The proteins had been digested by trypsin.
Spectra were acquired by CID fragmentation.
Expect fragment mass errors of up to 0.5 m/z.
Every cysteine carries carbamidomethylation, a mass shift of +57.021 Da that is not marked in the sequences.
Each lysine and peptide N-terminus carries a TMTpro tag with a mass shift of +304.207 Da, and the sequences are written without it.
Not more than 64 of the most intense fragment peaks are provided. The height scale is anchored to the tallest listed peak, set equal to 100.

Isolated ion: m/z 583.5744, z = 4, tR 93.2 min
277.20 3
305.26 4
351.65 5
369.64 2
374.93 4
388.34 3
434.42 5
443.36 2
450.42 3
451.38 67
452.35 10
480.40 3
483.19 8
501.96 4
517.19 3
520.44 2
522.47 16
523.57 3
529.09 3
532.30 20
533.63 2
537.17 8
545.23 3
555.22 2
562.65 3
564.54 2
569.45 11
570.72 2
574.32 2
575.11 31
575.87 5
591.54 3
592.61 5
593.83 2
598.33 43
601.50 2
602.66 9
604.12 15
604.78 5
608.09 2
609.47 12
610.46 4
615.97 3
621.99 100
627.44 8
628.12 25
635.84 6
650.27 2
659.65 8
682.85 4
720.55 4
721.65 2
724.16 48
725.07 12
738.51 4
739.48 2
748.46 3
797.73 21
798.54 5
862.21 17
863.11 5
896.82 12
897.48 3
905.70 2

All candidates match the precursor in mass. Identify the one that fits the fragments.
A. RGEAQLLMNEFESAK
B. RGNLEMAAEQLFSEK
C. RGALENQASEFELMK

A, i.e. RGEAQLLMNEFESAK. Looking at matched b and y ions, we get 16 for A, 4 for B and 5 for C.

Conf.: 0.99
Assigned peaks:
451.38	y1
452.35	y1 isotope
522.47	y2
523.57	y2 isotope
602.66	b8^2+
609.47	y3
610.46	y3 isotope
659.65	b9^2+
724.16	b10^2+
738.51	y4
739.48	y4 isotope
797.73	b11^2+
862.21	b12^2+
905.70	b13^2+